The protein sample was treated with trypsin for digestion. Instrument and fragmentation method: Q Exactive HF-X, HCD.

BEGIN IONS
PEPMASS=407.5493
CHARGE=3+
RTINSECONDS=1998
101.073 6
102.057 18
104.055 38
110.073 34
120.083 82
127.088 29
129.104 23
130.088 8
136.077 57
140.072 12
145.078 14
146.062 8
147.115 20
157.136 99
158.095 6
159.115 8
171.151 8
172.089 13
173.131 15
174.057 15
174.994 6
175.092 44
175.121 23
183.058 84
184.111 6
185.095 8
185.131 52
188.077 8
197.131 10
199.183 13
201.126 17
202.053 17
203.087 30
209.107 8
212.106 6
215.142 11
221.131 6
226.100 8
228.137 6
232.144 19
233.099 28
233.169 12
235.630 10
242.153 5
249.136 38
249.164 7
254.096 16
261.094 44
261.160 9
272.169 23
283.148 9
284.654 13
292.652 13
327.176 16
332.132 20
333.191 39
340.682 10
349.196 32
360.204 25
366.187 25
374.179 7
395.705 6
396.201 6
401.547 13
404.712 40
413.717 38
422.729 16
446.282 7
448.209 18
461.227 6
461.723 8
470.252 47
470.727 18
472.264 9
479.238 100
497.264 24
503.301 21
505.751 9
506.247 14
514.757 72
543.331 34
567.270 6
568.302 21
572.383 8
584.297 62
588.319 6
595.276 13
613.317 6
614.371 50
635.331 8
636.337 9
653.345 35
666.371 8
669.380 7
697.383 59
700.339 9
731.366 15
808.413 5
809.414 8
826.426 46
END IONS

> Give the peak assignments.
| m/z | ion |
|---|---|
| 120.083 | imm. F |
| 514.757 | b9-H2O++ |
| 136.077 | imm. Y |
| 249.136 | y4++ |
| 110.073 | imm. H |
| 366.187 | y6++ |
| 360.204 | y3 |
| 497.264 | y4 |
| 175.121 | y1 |
| 568.302 | y5 |
| 422.729 | y7++ |
| 731.366 | y6 |
| 172.089 | y3-NH3++ |
| 284.654 | y5++ |
| 401.547 | parent-H2O+++ |
| 472.264 | b4-H2O |
| 635.331 | b5-H2O |
| 158.095 | y1-NH3 |
| 212.106 | b2-H2O |
| 101.073 | a1 |

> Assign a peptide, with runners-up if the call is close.
QTFLYAHANR, 0.99